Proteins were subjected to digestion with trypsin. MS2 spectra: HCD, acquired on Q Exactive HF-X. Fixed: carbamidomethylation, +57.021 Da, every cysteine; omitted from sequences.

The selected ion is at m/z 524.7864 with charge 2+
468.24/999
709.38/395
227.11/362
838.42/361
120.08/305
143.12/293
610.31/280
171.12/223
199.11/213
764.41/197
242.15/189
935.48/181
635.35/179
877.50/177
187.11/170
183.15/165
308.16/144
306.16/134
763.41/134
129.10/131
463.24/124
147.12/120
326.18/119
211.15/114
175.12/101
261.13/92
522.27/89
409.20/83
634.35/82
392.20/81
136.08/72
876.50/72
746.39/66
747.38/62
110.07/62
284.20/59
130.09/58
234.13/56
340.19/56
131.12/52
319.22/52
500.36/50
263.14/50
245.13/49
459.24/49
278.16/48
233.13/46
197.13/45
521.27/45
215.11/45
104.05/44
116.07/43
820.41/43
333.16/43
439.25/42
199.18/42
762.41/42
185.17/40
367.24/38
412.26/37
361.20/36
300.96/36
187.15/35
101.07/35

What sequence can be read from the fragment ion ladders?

A neutral mass of 1047.558 Da follows from the precursor at m/z 524.7864 with charge 2+.

y series from the C-terminal end, starting value H2O + H+ (19.018):
y1 147.12: +128.10 = K
y2 278.16: +131.04 = M
y3 392.20: +114.04 = N
y4 463.24: +71.04 = A
y5 610.31: +147.07 = F
y6 709.38: +99.07 = V
y7 838.42: +129.04 = E
y8 935.48: +97.06 = P
MH+ minus the last y ion: 113.09 = L/I

b series | from N-terminus | start H+ (1.007):
b2 211.15: +210.14 = a gap that fits L/I + P (order open)
b3 340.19: +129.04 = E

Peptide match LPEVFANMK; calc. mass 1047.542 Da. These steps cannot tell L from I.

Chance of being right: 0.99
Peak assignments: 147.12 y(1), 278.16 y(2), 392.20 y(3), 463.24 y(4), 610.31 y(5), 709.38 y(6), 838.42 y(7), 935.48 y(8), 468.24 y(8) 2+, 211.15 b(2), 340.19 b(3), 129.10 y(1)-H2O, 130.09 y(1)-NH3, 261.13 y(2)-NH3, 820.41 y(7)-H2O, 459.24 y(8)-H2O 2+, 183.15 a(2), 199.11 internal PE-CO, 227.11 internal PE, 326.18 internal PEV, 333.16 internal FAN, 104.05 Imm-M, 120.08 Imm-F